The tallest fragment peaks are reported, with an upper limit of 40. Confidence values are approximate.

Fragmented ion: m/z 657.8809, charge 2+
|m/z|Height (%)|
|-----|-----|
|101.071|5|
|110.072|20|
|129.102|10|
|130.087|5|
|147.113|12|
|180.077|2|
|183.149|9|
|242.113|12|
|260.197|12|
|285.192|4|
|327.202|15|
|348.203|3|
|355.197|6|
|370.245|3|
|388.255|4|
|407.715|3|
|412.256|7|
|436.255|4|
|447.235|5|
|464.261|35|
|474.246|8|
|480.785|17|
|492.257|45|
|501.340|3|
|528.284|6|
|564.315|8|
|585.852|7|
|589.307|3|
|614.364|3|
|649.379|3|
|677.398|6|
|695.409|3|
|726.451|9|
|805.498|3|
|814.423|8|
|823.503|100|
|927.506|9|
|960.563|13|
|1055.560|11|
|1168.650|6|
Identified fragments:
Q immonium: 101.07
H immonium: 110.07
y1-H2O: 129.10
y1-NH3: 130.09
y1: 147.11
b3: 242.11
y2: 260.20
a4: 327.20
int. PIH: 348.20
b4: 355.20
y3-H2O: 370.25
y3: 388.26
b8²⁺: 407.72
y7²⁺: 412.26
int. PPQI: 436.26
b9²⁺: 464.26
b5-H2O: 474.25
y8²⁺: 480.79
b5: 492.26
y4: 501.34
b10²⁺: 528.28
int. PPQIQ: 564.32
y10²⁺: 585.85
b6: 589.31
y11²⁺: 614.36
int. PPQIQL: 677.40
y6: 726.45
b8: 814.42
y7: 823.50
b9: 927.51
y8: 960.56
b10: 1055.56
b11: 1168.65
Hits:
* SGPIHPPQIQLK (99%)
Mods: none
Elemental formula: C60H99N17O16
Calculated mass: 1313.7456 Da
Precursor error: +1.3 ppm
Explained intensity: 93%
Bonds covered: 10 of 11
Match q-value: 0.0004
From protein: Vitellogenin-A1 (LOC108714181, A0A1L8GLM1)
Position in protein: 269-280
Species: Xenopus laevis
Neutral mass: 1313.747 Da
Order not shown by the fragments: P7-Q8

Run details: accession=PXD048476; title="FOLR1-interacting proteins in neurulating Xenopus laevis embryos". Taxon: Xenopus laevis. Peptides were produced with trypsin as the protease. Which instrument? Q Exactive.